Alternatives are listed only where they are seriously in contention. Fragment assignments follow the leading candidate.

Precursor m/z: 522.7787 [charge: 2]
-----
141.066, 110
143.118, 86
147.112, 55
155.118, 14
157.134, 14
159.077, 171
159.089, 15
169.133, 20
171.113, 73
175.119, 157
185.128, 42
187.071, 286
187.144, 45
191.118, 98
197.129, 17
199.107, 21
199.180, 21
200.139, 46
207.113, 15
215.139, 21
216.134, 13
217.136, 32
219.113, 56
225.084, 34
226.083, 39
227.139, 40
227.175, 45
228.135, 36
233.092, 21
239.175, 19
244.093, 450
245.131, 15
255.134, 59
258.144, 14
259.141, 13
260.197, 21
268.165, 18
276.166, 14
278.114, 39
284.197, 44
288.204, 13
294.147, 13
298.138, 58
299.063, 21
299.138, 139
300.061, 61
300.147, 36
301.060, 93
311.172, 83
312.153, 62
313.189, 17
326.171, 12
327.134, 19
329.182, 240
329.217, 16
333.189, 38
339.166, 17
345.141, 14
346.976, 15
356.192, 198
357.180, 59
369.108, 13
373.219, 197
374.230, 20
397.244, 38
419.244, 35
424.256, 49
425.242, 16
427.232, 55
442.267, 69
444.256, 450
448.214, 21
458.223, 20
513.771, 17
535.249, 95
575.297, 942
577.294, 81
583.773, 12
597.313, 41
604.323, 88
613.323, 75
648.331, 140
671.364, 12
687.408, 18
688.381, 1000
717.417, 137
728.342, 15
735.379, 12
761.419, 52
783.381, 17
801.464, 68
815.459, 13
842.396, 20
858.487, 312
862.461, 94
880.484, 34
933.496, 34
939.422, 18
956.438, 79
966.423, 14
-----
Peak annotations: 175.119 -> y1 +R | 276.166 -> y2 +T | 373.219 -> y3 +P | 444.256 -> y4 +A | 575.297 -> y5 +M | 688.381 -> y6 +L | 801.464 -> y7 +L | 858.487 -> y8 +G | 187.071 -> b2 +GE | 244.093 -> b3 +G | 357.180 -> b4 +L | 259.141 -> y2-17 | 356.192 -> y3-17 | 427.232 -> y4-17 | 226.083 -> b3-18 | 339.166 -> b4-18 | 159.077 -> a2 | 329.182 -> a4 | 513.771 -> precursor-18^2+ | 143.118 -> internal GL-28 | 171.113 -> internal GL | 199.107 -> internal PT | 199.180 -> internal LL-28 | 217.136 -> internal LM-28 | 227.175 -> internal LL | 245.131 -> internal LM | 284.197 -> internal GLL
Top candidate: GEGLLMAPTR
Confidence in the match: 99%
Modifications: none
Molecular formula: C44H77N13O14S
Calculated mass: 1043.5434 Da
Matched intensity: 63%
Cleavages seen: 8 of 9
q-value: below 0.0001
Order not shown by the fragments: G1-E2

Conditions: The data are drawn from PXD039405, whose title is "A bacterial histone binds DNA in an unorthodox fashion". Sample details: organism: Bdellovibrio bacteriovorus; material: cells; extract: whole cell extract; method: Q Exactive, HCD, 120 min gradient. The peptides come from proteins digested with trypsin. MS2 fragmentation method: HCD.